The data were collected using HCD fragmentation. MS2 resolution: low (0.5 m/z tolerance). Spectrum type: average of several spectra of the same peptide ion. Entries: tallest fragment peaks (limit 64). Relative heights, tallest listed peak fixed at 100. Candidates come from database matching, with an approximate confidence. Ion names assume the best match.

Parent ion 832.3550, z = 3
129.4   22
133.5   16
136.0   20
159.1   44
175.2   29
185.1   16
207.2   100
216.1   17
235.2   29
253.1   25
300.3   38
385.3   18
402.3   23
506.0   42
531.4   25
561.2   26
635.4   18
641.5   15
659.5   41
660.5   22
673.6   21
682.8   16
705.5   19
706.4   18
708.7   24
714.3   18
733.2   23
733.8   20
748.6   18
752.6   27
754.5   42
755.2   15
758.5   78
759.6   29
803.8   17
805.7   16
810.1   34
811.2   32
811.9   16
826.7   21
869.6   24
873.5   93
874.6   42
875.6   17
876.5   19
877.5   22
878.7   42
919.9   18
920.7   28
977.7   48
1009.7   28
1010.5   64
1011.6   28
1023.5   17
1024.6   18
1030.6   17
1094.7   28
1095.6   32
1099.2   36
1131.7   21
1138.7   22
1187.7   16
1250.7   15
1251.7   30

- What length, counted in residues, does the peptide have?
  The peptide is 20 residues long.

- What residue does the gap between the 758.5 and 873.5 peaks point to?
  A gap of 115.0 fits aspartate (D), residue mass 115.0.

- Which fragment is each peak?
  175.2 -> y1+, 402.3 -> y3+, 531.4 -> y4+, 659.5 -> y5+, 758.5 -> y6+, 873.5 -> y7+, 1010.5 -> y8+, 506.0 -> y8++, 1138.7 -> y9+, 635.4 -> y10++, 752.6 -> y12++, 810.1 -> y13++, 878.7 -> y14++, 1009.7 -> y16++, 673.6 -> y16+++, 754.5 -> y18+++, 235.2 -> b2+, 877.5 -> b7+, 811.9 -> b13++, 385.3 -> y3-NH3+, 1251.7 -> y10-H2O+, 207.2 -> a2+, 869.6 -> b14++ or y14-H2O++, 826.7 -> precursor-H2O+++, 159.1 -> imm(W), 660.5 -> y5+ M+1, 759.6 -> y6+ M+1, 874.6 -> y7+ M+1, 1011.6 -> y8+ M+1

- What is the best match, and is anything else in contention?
  SFGWDM[+15.9949]HDSFMQHDVQELNR
Reliability: 0.95

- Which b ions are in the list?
  b2, b7 and b13.

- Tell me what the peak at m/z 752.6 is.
  The peak at m/z 752.6 is assigned to y12++, which represents the last 12 residues (SFMQHDVQELNR), charge 2+.

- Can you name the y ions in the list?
  y1, y3, y4, y5, y6, y7, y8, y9, y10, y12, y13, y14, y16 and y18.